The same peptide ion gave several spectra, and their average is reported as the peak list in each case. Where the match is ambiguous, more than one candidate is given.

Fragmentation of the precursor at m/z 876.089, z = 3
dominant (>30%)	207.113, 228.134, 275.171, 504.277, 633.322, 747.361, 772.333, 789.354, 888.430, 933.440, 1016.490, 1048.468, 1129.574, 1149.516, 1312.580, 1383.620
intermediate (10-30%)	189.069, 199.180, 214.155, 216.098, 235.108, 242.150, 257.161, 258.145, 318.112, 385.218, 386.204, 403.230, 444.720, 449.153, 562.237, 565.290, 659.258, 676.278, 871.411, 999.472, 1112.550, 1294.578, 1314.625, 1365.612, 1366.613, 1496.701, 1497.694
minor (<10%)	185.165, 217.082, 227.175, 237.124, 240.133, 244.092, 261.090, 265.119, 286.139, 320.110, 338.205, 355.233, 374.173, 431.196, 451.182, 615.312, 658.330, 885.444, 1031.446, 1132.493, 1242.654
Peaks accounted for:
y2	275.171
y3	403.230
y4	504.277
y5	633.322
y6	747.361
y7	933.440
y8	1048.468
y9	1149.516
y10	1312.580
y11	1383.620
y12	1496.701
b2	189.069
b3	320.110
b4	449.153
b5	562.237
b6	676.278
b8	888.430
y2-H2O	257.161
y2-NH3	258.145
y3-H2O	385.218
y3-NH3	386.204
y5-H2O	615.312
y8-NH3	1031.446
y9-NH3	1132.493
y10-H2O	1294.578
y11-H2O	1365.612
b6-NH3	659.258
b7-NH3	772.333
b8-NH3	871.411
b9-H2O	999.472
b10-H2O	1112.550
internal-LI-CO	199.180
internal-AY-CO	207.113
internal-NE-CO	216.098
internal-TD	217.082
internal-LI	227.175
internal-LN	228.134
internal-AY	235.108
internal-YT-CO	237.124
internal-NE	244.092
internal-ME	261.090
internal-YT	265.119
internal-GME	318.112
internal-MEL	374.173
internal-GMEL	431.196
internal-AYTD	451.182
y11-H2O M+1	1366.613
y12 M+1	1497.694
Candidate peptides:
* MGMELNLVQ[Deamidated]LIAYTDWNETQQK | 95%
Mods: deamidation on Q9
Elemental formula: C115H180N28O38S2
Intensity explained: 77%
Protein match: Glycerophosphodiester phosphodiesterase, periplasmic (glpQ, P09394)
Organism: Escherichia coli

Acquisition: This sample is of Escherichia coli origin. MS/MS fragmentation: HCD.